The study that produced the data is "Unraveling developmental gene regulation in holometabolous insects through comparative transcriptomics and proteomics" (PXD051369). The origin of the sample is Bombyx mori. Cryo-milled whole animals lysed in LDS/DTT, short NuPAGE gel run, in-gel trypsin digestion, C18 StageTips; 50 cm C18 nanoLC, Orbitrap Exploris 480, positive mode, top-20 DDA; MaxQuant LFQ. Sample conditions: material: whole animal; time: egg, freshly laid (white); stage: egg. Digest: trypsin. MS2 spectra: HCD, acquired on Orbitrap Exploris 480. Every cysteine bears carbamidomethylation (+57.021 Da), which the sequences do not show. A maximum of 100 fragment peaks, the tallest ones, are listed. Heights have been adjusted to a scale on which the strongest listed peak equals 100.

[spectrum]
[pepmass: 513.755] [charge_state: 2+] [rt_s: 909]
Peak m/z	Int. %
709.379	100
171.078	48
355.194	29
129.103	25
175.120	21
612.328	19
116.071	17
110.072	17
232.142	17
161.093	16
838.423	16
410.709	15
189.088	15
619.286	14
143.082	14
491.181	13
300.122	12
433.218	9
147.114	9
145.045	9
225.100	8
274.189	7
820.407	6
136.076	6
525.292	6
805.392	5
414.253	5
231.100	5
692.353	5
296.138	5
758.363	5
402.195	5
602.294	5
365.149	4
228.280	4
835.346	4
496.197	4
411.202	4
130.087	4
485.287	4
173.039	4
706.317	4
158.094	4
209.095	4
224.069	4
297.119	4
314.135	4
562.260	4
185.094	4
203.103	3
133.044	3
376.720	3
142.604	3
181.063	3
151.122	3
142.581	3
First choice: STEPSNHVR
ID confidence: 99%
Modifications: none; Calculated monoisotopic mass: 1025.4890 Da; Measured neutral mass: 1025.495 Da; Order taken from the database: S1-T2, N6-H7
Assigned peaks: 110.072 [imm(H)], 158.094 [y1-NH3], 161.093 [a2], 171.078 [b2-H2O], 175.120 [y1], 185.094 [int. PS], 189.088 [b2], 203.103 [int. TE-CO], 231.100 [int. TE], 274.189 [y2], 300.122 [b3-H2O], 314.135 [int. EPS], 355.194 [y6++], 410.709 [y7-H2O++], 411.202 [y7-NH3++], 525.292 [y4], 612.328 [y5], 692.353 [y6-NH3], 709.379 [y6], 820.407 [y7-H2O], 838.423 [y7]